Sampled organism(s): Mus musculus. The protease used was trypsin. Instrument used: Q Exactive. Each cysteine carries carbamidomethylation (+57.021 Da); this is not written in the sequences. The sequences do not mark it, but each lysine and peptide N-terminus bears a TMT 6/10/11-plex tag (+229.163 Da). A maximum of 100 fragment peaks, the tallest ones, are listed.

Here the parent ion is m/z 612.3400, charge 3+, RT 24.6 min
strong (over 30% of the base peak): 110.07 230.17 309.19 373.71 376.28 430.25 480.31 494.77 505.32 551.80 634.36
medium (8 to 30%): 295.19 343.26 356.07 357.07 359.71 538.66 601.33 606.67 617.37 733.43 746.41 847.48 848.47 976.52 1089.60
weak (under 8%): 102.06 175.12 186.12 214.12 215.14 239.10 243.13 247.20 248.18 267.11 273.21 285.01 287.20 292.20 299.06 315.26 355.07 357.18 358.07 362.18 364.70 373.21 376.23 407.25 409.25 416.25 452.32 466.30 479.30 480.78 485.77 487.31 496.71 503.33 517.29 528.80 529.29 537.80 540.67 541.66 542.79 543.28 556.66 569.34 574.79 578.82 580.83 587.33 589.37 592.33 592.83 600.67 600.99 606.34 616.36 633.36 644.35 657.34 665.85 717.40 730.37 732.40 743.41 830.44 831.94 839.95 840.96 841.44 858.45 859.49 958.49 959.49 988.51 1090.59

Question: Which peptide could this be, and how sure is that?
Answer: LHHELENVEEK
Reliability: 99%

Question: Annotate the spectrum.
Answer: 102.06 (immonium E); 110.07 (immonium H); 186.12 (internal-NV-CO); 214.12 (internal-NV); 215.14 (internal-EL-CO); 230.17 (intact tag); 243.13 (internal-EL); 267.11 (internal-HE); 309.19 (b3^2); 315.26 (a1); 343.26 (b1); 357.18 (internal-LEN); 364.70 (b4-H2O^2); 373.71 (b4^2); 376.28 (y1); 430.25 (b5^2); 452.32 (a2); 480.31 (b2); 485.77 (b6-H2O^2); 487.31 (y2-H2O); 494.77 (b6^2); 505.32 (y2); 542.79 (b7-H2O^2); 543.28 (b7-NH3^2); 551.80 (b7^2); 589.37 (a3); 592.33 (b8-H2O^2); 592.83 (b8-H2O^2+i); 601.33 (b8^2); 606.34 (precursor-H2O^3); 606.67 (precursor-NH3^3); 617.37 (b3); 634.36 (y3); 657.34 (b9-NH3^2); 665.85 (b9^2); 730.37 (b10^2); 733.43 (y4); 746.41 (b4); 847.48 (y5); 859.49 (b5); 959.49 (y6-NH3); 976.52 (y6); 1089.60 (y7)

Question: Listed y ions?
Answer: y1, y2, y3, y4, y5, y6 and y7.

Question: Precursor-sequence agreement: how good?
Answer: The calculated m/z is 612.3403, so the error is -0.5 ppm.

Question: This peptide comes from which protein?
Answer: Microtubule cross-linking factor 3 (Mtcl3, Q6NZL0), residues 449 to 459.